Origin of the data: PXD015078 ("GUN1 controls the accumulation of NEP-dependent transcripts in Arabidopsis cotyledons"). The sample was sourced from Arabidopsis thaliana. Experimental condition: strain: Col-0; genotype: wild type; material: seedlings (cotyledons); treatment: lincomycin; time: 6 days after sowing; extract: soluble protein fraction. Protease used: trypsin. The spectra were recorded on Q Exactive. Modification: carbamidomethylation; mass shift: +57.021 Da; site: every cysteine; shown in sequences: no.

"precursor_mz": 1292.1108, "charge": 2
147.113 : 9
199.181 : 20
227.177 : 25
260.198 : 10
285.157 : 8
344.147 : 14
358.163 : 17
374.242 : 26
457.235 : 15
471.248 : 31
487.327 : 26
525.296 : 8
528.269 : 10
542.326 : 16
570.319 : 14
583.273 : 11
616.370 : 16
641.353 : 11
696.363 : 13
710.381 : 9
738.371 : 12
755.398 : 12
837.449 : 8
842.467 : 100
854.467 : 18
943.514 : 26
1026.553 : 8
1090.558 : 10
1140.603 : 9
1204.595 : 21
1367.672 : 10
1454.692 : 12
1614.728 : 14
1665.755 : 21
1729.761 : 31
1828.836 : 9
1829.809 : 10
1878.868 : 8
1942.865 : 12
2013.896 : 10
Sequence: LLEDVANVDCSYNM[+15.9949]TPEELNIK
Conf.: secure
Could also be: none found
Molecular formula: C109H175N27O41S2 | Calculated monoisotopic mass: 2582.1880 Da | Mass error: +7.4 ppm | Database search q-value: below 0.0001 | From protein: D-3-phosphoglycerate dehydrogenase 1, chloroplastic (PGDH1, O49485) | Protein positions: 77-98 | Precursor neutral mass: 2582.207 Da | Residues whose order the peaks leave open: E3-D4, S11-Y12, P16-E17
Identified fragments:
m/z 147.11: y1
m/z 199.18: a2
m/z 227.18: b2
m/z 260.20: y2
m/z 285.16: internal-VAN
m/z 344.15: internal-EDV
m/z 358.16: internal-LED
m/z 374.24: y3
m/z 457.24: internal-LEDV
m/z 471.25: b4
m/z 487.33: y4
m/z 542.33: a5
m/z 570.32: b5
m/z 583.27: internal-PEELN
m/z 616.37: y5
m/z 641.35: b6
m/z 696.36: internal-PEELNI
m/z 738.37: b7-17
m/z 755.40: b7
m/z 842.47: y7
m/z 854.47: b8
m/z 943.51: y8
m/z 1026.55: y9-64
m/z 1090.56: y9
m/z 1140.60: y10-64
m/z 1204.60: y10
m/z 1454.69: y12
m/z 1614.73: y13
m/z 1665.76: y14-64
m/z 1729.76: y14
m/z 1828.84: y15
m/z 1878.87: y16-64
m/z 1942.87: y16
m/z 2013.90: y17